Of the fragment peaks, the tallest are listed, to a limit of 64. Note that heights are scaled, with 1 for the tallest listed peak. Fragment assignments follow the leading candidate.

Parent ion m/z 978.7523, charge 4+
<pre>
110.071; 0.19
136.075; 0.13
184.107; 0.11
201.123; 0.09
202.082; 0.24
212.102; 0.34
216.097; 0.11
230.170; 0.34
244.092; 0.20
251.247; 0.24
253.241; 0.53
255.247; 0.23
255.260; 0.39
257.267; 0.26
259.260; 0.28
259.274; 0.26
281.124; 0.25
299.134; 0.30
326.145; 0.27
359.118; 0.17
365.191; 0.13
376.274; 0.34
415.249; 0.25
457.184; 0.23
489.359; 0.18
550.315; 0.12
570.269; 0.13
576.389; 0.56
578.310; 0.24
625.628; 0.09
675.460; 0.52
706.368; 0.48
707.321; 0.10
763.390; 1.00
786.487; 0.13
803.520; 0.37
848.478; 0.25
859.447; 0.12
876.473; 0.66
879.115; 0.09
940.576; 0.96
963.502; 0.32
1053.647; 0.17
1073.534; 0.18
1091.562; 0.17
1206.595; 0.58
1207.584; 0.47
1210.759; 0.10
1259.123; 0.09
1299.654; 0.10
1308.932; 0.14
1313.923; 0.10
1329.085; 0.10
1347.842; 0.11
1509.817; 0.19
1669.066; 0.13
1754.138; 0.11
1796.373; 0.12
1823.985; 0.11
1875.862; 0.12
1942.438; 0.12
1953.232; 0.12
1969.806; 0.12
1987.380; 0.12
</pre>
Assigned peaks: 376.27 (y1), 489.36 (y2), 576.39 (y3), 675.46 (y4), 803.52 (y5), 940.58 (y6), 1053.65 (y7), 1509.82 (y11), 415.25 (b2), 578.31 (b3), 706.37 (b4), 763.39 (b5), 876.47 (b6), 963.50 (b7), 1091.56 (b8), 1206.60 (b9), 786.49 (y5-NH3), 859.45 (b6-NH3), 550.32 (a3), 848.48 (a6), 184.11 (PN-CO internal), 201.12 (LS internal), 202.08 (NS internal), 212.10 (PN internal), 216.10 (SQ internal), 244.09 (QD internal), 281.12 (PNS-H2O internal), 299.13 (PNS internal), 326.15 (PNN internal), 359.12 (DQD internal), 365.19 (HQV internal), 457.18 (PNNM internal), 570.27 (PNNMI internal), 707.32 (PNNMIH internal), 110.07 (immonium H), 136.08 (immonium Y), 230.17 (tag ion)
Candidate: [TMT6plex]-GQYQGLSQDPNSLSNLDQDLPNNMIHQVSIK[TMT6plex]
ID confidence: 0.99
Runners-up: none
Modified residues: a TMT 6/10/11-plex tag on the N-terminus and a TMT 6/10/11-plex tag on K31 | Precursor mass error: -2.3 ppm | Share of listed intensity explained: 69% | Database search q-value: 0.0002 | Species: Mytilus galloprovincialis | Measured neutral mass: 3910.980 Da

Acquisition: The sample was sourced from Mytilus galloprovincialis. The sample: material: oocytes; multiplexed conditions: seawater control, DMSO 1.5 M, ethylene glycol 1.5 M, each cryoprotectant with flash freezing or monitored slow freezing; fraction: 5. The digesting enzyme was trypsin. MS instrument: LTQ Orbitrap Elite.